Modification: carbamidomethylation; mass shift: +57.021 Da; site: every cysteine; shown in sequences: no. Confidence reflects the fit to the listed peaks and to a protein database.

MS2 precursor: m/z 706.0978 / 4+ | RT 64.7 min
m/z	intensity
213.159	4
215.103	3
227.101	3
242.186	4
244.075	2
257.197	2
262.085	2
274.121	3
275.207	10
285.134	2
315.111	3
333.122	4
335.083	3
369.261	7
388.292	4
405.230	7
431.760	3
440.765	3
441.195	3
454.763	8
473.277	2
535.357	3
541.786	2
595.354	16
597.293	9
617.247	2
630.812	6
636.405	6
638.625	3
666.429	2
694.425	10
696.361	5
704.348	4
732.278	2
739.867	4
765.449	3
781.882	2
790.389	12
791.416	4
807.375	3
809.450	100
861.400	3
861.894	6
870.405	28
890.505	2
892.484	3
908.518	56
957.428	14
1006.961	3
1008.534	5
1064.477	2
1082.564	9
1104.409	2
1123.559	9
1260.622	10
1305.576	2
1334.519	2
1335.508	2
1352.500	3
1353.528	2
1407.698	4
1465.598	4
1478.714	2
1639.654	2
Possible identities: no confident match
Precursor neutral mass: 2820.362 Da

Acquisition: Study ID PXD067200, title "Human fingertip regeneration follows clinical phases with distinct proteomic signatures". The material is from Homo sapiens. Sample conditions: material: wound fluid; clinical group: fingertip amputation wound; treatment: silicone finger cap. Digestion was done with trypsin. What were the spectra measured on? Q Exactive HF.